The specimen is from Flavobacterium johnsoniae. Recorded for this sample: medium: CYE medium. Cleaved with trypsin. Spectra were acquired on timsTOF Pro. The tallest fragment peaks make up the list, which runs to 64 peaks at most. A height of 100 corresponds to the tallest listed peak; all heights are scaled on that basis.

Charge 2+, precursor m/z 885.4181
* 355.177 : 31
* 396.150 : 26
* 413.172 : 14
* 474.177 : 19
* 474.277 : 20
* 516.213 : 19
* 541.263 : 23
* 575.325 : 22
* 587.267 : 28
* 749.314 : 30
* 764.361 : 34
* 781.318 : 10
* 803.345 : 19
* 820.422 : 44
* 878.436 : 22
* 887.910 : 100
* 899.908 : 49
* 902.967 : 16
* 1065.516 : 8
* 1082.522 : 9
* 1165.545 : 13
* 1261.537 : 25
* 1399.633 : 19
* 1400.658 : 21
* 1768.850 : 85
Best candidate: ELQESTDFGSTTPVMK [confident]
Modifications: none; Elemental formula: C75H120N18O29S; Theoretical neutral mass: 1768.8189 Da; Mass error: +1.5 ppm; Share of listed intensity explained: 29%; Cleavages seen: 8 of 15; From protein: Chromosome segregation protein (SAMN05444388_105335, A0A1M5PDV7); Measured neutral mass: 1768.822 Da; Stretches of unproven order: E1-L2, E4-S5, G9-T11, P13-K16
Fragment ions: 474.277 [y4], 575.325 [y5], 587.267 [b5], 764.361 [y14^2], 803.345 [b7], 820.422 [y8], 1082.522 [y10], 1165.545 [y11-H2O], 1399.633 [y13]